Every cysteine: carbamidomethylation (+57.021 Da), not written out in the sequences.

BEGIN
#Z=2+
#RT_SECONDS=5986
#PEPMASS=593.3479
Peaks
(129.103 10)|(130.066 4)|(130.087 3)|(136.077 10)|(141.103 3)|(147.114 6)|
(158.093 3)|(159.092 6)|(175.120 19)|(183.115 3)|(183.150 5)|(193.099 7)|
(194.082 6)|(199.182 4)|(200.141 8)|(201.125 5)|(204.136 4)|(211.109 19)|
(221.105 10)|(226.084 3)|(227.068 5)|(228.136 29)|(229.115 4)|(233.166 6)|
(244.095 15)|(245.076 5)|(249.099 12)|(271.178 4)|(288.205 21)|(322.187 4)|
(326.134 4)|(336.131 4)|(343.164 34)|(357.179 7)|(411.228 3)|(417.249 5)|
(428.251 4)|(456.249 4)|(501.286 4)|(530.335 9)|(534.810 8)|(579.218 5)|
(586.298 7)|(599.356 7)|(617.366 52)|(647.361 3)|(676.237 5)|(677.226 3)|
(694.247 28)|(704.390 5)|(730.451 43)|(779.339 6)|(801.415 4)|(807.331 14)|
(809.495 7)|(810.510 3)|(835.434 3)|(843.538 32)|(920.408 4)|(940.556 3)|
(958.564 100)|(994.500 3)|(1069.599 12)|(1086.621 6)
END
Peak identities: 175.120 is y1 +R, 288.205 is y2 +I, 417.249 is y3 +E, 530.335 is y4 +L, 617.366 is y5 +S, 730.451 is y6 +L, 843.538 is y7 +L, 958.564 is y8 +D, 1086.621 is y9 +Q, 228.136 is b2 +VQ, 343.164 is b3 +D, 456.249 is b4 +L, 158.093 is y1-NH3, 271.178 is y2-NH3, 599.356 is y5-H2O, 940.556 is y8-H2O, 1069.599 is y9-NH3, 534.810 is y9-H2O²⁺, 211.109 is b2-NH3, 326.134 is b3-NH3, 200.141 is a2, 428.251 is a4, 183.115 is int LS-H2O, 201.125 is int LS, 244.095 is int QD, 357.179 is int QDL
First choice: VQDLLSLEIR (prob. 0.99)
Modifications: none
Precursor error: +4.0 ppm
Matched intensity: 66%
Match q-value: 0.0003
From protein: Calcyclin-binding protein (101741265, A0A8R1WKK1)
Location: 28-37
Organism: Bombyx mori
Precursor neutral mass: 1184.681 Da

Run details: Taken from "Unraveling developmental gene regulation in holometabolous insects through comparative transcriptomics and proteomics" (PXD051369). Origin (species): Bombyx mori. The sample: material: whole animal; time: egg, freshly laid (white); stage: egg. Protease: trypsin. The measurements used Orbitrap Exploris 480 as the mass spectrometer and HCD for fragmentation.